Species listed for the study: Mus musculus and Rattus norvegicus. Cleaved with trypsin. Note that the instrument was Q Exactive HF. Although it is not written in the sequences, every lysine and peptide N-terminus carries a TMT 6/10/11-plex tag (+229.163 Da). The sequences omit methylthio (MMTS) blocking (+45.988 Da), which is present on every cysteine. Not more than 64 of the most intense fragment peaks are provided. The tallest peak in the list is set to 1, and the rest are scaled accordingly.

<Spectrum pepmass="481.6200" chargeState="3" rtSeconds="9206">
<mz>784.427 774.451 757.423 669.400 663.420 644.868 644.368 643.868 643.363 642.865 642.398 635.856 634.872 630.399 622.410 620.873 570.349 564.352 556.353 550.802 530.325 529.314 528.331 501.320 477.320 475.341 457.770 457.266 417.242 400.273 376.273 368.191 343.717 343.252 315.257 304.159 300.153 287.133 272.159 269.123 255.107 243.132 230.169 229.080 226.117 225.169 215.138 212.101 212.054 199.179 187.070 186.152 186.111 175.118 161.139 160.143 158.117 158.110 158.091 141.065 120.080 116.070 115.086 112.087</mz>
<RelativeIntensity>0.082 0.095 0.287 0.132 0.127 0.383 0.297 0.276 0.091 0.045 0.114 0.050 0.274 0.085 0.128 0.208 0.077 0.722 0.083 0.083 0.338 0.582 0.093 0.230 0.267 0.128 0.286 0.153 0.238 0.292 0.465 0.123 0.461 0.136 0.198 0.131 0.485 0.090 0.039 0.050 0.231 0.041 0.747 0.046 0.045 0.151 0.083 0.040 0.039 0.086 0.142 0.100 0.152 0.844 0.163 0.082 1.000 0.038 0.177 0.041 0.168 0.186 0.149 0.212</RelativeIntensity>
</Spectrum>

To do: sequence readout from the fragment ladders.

From precursor m/z 481.6200 and charge 3+, the neutral mass comes to 1441.838 Da.

y series from the C-terminal end, starting value H2O + H+ (19.018):
y1 175.118: +156.100 = R
y2 304.159: +129.041 = E
y3 417.242: +113.083 = L/I
y4 530.325: +113.083 = L/I
Step from the final y ion to the whole peptide (MH+): 912.52 = a gap (residues unknown)

b series | from N-terminus | start H+ (1.007):
b1 343.252: +342.245 = L/I with the terminal +229.16
b2 400.273: +57.021 = G
b3 529.314: +129.041 = E
b4 642.398: +113.084 = L/I
b5 757.423: +115.025 = D

The complement of y 530.325 lies 156.10 from b 757.423: R

The matched sequence, IGELDRLIER, has a theoretical mass of 1441.846 Da. The mass differences alone cannot distinguish L from I.

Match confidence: near certain, 99%
Peak assignments:
m/z 175.118: y1
m/z 230.169: whole tag
m/z 529.314: b3
m/z 300.153: int. GEL
m/z 343.717: y5^2+
m/z 530.325: y4
m/z 400.273: b2
m/z 757.423: b5
m/z 457.770: y7^2+
m/z 634.872: b9^2+
m/z 417.242: y3
m/z 501.320: a3
m/z 112.087: R-17 immonium
m/z 315.257: a1
m/z 158.091: y1-17
m/z 457.266: b6^2+
m/z 343.252: b1
m/z 669.400: y5-17
m/z 304.159: y2
m/z 642.398: b4
m/z 287.133: y2-17
m/z 550.802: y9^2+
m/z 784.427: y6-17
m/z 570.349: b8^2+